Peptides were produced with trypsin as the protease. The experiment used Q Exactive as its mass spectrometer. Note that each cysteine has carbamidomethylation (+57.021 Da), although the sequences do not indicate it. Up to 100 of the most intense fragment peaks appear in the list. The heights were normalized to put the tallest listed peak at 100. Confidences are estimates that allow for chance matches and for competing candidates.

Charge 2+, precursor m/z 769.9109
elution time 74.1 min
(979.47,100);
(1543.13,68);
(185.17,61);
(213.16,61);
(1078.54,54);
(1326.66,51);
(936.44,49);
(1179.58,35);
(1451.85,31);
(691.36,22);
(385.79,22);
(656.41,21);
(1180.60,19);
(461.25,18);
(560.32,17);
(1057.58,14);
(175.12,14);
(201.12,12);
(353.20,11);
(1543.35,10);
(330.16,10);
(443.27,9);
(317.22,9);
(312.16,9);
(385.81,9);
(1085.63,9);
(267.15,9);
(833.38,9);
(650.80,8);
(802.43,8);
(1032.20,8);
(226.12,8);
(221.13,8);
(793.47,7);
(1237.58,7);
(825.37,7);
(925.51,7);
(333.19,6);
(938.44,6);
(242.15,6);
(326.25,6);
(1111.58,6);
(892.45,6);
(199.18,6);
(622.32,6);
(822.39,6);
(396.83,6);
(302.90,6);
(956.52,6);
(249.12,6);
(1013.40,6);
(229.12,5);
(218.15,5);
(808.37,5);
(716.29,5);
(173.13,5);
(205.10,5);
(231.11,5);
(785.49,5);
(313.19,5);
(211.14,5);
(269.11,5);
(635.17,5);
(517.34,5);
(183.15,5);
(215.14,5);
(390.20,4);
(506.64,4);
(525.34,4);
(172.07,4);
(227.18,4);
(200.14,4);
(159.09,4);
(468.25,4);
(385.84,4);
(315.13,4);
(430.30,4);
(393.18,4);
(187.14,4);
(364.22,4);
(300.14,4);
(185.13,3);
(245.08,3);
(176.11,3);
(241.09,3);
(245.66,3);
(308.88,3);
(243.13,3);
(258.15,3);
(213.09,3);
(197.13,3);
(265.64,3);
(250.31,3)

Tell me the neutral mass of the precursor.
From (m/z − 1.00728) × 2 we get 1537.807 Da.

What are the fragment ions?
317.22 (y3+); 430.30 (y4+); 517.34 (y5+); 892.45 (y8+); 979.47 (y9+); 1078.54 (y10+); 1179.58 (y11+); 1326.66 (y12+); 213.16 (b2+); 443.27 (b4-H2O+); 185.17 (a2+); 312.16 (int. ESL-H2O); 330.16 (int. ESL)

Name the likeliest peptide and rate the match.
  VIFTVSMDESLAVK, 85%
  VIFTVSMDESLVAK, 10%

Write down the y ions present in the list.
y3, y4, y5, y8, y9, y10, y11 and y12.

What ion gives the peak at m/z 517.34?
The peak at m/z 517.34 is assigned to y5+, which represents the last 5 residues (SLAVK), charge 1+.

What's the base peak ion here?
The peak at m/z 979.47 is y9+: the last 9 residues (SMDESLAVK), charge 1+.